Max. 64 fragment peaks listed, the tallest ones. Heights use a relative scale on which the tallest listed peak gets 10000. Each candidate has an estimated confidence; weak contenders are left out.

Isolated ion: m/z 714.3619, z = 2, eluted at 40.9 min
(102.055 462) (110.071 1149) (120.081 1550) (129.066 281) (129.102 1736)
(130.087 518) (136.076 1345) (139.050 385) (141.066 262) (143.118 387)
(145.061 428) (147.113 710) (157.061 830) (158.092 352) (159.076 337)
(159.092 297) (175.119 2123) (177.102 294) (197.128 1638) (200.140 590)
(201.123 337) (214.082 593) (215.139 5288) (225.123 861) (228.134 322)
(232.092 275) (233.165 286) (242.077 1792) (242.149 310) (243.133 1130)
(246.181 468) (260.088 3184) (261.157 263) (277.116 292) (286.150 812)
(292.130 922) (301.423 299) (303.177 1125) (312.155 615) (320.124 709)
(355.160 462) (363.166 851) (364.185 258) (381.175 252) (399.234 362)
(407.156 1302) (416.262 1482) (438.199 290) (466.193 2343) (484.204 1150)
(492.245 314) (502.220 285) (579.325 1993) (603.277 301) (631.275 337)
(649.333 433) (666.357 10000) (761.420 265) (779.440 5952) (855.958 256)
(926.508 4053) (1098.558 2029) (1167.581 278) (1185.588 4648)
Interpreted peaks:
y1	175.119
y2	303.177
y3	416.262
y4	579.325
y5	666.357
y6	779.440
y7	926.508
y8	1098.558
y9	1185.588
b2	243.133
y1-NH3	158.092
y2-NH3	286.150
y3-NH3	399.234
y5-NH3	649.333
y9-H2O	1167.581
b2-H2O	225.123
b3-H2O	312.155
b4-H2O	484.204
b5-H2O	631.275
a1	102.055
a2	215.139
internal LS	201.123
internal SD(+57.02)-CO	232.092
internal FI-CO	233.165
internal SD(+57.02)-H2O	242.077
internal LQ	242.149
internal SD(+57.02)	260.088
internal FI	261.157
internal D(+57.02)F-CO	292.130
internal D(+57.02)F	320.124
internal ISY	364.185
internal SD(+57.02)F	407.156
internal SYLQ	492.245
imm. F	120.081
imm. Y	136.076
Match: ELSD(+57.02)FISYLQR
Confidence: probable, 90%
Modified residues: carbamidomethylation on D4
Molecular formula: C64H98N16O21
Mass error: +0.0 ppm
Backbone bonds with an ion: 9 of 10
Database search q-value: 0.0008
Neutral mass: 1426.709 Da
Stretches of unproven order: E1-L2

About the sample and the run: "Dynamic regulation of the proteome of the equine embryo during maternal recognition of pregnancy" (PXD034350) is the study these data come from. Material from Equus caballus was analysed. Embryo samples concentrated on 10K Amicon filters, short SDS-PAGE, in-gel reduction, alkylation, LysC and trypsin digestion; nano-LC on a 50 cm C18 EasySpray column coupled to a Q Exactive HF-X, data-dependent acquisition, MaxQuant analysis. Recorded for this sample: material: embryo (conceptus). Protease: trypsin. The technique used to fragment the peptides was HCD.